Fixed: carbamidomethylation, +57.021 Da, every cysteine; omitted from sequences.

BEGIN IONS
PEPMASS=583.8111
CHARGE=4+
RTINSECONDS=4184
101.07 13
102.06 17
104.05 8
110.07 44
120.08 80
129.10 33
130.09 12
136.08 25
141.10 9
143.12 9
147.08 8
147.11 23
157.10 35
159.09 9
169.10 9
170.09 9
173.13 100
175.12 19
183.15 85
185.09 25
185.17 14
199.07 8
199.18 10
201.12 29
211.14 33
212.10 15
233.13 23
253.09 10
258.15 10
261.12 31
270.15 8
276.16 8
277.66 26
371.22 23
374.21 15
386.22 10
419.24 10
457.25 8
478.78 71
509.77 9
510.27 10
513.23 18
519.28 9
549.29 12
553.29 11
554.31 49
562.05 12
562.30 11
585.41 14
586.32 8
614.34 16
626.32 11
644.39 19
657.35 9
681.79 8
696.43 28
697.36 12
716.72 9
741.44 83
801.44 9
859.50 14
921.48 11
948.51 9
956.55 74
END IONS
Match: SPAGSIVHELNPNFQPPKRPF, strong
Bonds covered: 6 of 20; Protein: Asparagine--tRNA ligase, cytoplasmic (NARS1, O43776); Position in protein: 368-388; Organism: Homo sapiens; Measured neutral mass: 2331.215 Da
Fragment ions: 101.07 immonium Q, 102.06 immonium E, 110.07 immonium H, 120.08 immonium F, 157.10 a2, 185.09 b2, 258.15 int. GSI, 371.22 y6++, 419.24 y3, 553.29 b11++, 562.05 y20++++, 562.30 y20++++ 13C, 614.34 y10++, 644.39 y5, 716.72 y19+++, 741.44 y6

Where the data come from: Organism: Homo sapiens. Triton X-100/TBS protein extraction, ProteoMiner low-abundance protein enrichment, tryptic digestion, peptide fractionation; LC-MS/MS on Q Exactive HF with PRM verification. Conditions of this sample: material: bladder tissue; method: LC-MS/MS, Q Exactive HF. The experiment used HCD for fragmentation.